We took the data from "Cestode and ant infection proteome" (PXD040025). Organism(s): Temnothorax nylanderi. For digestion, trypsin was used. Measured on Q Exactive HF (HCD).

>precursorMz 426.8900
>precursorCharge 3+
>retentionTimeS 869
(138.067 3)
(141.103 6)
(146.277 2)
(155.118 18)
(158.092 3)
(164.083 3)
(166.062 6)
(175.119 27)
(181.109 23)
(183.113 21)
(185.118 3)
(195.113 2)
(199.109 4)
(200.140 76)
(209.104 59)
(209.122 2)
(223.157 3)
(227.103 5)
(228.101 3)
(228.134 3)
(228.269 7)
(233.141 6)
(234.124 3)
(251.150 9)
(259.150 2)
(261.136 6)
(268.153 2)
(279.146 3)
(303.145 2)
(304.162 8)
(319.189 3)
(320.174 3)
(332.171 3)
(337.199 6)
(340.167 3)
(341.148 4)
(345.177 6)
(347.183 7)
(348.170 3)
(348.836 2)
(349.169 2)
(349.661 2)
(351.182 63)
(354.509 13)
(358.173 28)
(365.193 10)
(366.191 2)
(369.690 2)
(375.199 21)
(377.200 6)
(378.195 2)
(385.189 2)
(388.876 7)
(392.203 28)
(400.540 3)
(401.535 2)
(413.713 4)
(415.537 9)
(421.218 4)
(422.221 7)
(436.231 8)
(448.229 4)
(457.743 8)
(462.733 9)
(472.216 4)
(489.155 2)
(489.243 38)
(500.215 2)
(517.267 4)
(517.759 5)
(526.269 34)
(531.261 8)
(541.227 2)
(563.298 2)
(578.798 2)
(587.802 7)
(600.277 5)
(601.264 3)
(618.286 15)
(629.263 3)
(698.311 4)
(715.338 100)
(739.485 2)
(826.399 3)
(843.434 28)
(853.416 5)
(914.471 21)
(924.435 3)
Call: NLHAKPENAER - 0.99
PTMs: none
Mass error: +0.4 ppm
Observed mass: 1277.648 Da
Termini: one end was not made by the enzyme
Residues whose order the peaks leave open: none
Peaks accounted for: 175.119 [y1] | 304.162 [y2] | 375.199 [y3] | 489.243 [y4] | 618.286 [y5] | 715.338 [y6] | 358.173 [y6^2+] | 843.434 [y7] | 422.221 [y7^2+] | 914.471 [y8] | 457.743 [y8^2+] | 526.269 [y9^2+] | 351.182 [y9^3+] | 388.876 [y10^3+] | 228.134 [b2] | 365.193 [b3] | 436.231 [b4] | 158.092 [y1-NH3] | 472.216 [y4-NH3] | 600.277 [y5-H2O] | 601.264 [y5-NH3] | 698.311 [y6-NH3] | 349.169 [y6-H2O^2+] | 349.661 [y6-NH3^2+] | 517.267 [y9-H2O^2+] | 517.759 [y9-NH3^2+] | 347.183 [b3-H2O] | 348.170 [b3-NH3] | 200.140 [a2] | 337.199 [a3] | 421.218 [prec-NH3^3+] | 181.109 [HA-CO internal] | 199.109 [PE-CO internal] | 209.104 [HA internal] | 223.157 [LH-CO internal] | 227.103 [PE internal] | 251.150 [LH internal] | 341.148 [PEN internal] | 541.227 [PENAE internal]